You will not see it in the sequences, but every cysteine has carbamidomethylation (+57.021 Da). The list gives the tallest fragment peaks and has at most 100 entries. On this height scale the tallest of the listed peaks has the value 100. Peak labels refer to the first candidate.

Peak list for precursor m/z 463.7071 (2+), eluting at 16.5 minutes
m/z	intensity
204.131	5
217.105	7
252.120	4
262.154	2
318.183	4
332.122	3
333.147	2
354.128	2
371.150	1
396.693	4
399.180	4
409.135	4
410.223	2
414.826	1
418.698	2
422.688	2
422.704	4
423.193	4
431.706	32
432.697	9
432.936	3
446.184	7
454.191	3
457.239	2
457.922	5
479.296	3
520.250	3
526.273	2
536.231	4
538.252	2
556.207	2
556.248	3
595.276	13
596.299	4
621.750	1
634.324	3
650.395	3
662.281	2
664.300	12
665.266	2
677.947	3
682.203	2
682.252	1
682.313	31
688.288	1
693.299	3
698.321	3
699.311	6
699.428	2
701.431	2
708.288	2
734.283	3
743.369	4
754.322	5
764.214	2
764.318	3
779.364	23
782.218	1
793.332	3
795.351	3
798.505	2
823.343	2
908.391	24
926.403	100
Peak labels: 262.154 [y(2)]; 538.252 [y(4)]; 595.276 [y(5)]; 682.313 [y(6)]; 779.364 [y(7)]; 332.122 [b(3)]; 665.266 [b(6)]; 520.250 [y(4)-H2O]; 664.300 [y(6)-H2O]; 333.147 [y(6)-NH3²⁺]; 454.191 [b(5)-CH4SO]; 688.288 [b(7)-CH4SO]; 734.283 [b(7)-H2O]; 431.706 [parent-CH4SO²⁺]; 926.403 [parent]
Peptide matches: {"M[+15.9949]PSGEFSR": 0.95}
PTMs: oxidation on M1; Monoisotopic mass: 925.3964 Da; Precursor mass error: +3.5 ppm; Matched intensity: 57%; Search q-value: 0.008; Protein match: Proliferating cell nuclear antigen 2 (PCNA2, Q9ZW35); Protein positions: 139-146; Organism: Arabidopsis thaliana; Measured neutral mass: 925.400 Da; Order taken from the database: E5-F6, S7-R8

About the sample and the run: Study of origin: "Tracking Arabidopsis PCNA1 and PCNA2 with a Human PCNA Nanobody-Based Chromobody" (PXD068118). Origin (species): Arabidopsis thaliana. Sample details: material: flower buds; genotype: pPCNA1-PCNA1-TagRFP expressing; treatment: pull-down with RFP-Trap; extract: formaldehyde cross-linked RFP-Trap immunoprecipitate. Digestion of the proteins employed trypsin. Spectrometer: timsTOF Pro 2.